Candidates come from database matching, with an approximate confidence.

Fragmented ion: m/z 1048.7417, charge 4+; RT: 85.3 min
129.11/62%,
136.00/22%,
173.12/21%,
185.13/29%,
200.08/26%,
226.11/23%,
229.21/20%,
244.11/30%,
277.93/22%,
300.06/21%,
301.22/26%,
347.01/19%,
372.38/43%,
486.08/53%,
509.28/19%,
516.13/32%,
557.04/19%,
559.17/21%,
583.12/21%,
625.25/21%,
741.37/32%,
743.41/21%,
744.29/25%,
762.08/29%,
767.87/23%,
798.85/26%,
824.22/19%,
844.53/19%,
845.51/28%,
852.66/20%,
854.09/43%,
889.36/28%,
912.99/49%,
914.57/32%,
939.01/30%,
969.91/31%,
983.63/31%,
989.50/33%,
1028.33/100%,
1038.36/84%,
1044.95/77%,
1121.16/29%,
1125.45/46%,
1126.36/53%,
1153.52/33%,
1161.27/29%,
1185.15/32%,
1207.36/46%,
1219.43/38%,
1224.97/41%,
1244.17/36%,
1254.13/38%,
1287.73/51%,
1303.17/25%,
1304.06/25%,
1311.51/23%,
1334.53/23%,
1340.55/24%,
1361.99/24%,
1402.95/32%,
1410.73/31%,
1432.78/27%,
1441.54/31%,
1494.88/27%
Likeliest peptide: TAQALAQLAAQHSQSDTTSNPSWDLGATSQSPSLGQYDMK
Estimated confidence: very likely, 90%
Other contenders: none
Modified residues: none; Formula: C176H275N51O66S; Calculated mass: 4190.9451 Da; Share of listed intensity explained: 27%; Stretches of unproven order: T1-A2, L5-H12, S13-T18, S19-A27, T28-Q30, P32-S33, G35-D38, M39-K40
Peaks accounted for:
mz,ion
129.11,y1-18
136.00,immonium Y
173.12,b2
277.93,y2
301.22,b3
372.38,b4
741.37,y6
854.09,y7
1038.36,y9
1125.45,y10
1185.15,y22^2
1303.17,b25-18^2
1334.53,y25-18^2 or y38-18^3
1340.55,y12 or b26^2
1441.54,y13
1494.88,y28^2

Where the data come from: The material is from Xenopus laevis. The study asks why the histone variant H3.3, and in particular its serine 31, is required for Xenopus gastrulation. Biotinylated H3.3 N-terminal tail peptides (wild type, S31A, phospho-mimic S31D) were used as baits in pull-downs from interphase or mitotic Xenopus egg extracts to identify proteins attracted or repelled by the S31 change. The proteins underwent trypsin digestion. Measured on Orbitrap Fusion (HCD). The fragment scans are low resolution (about ±0.5 m/z).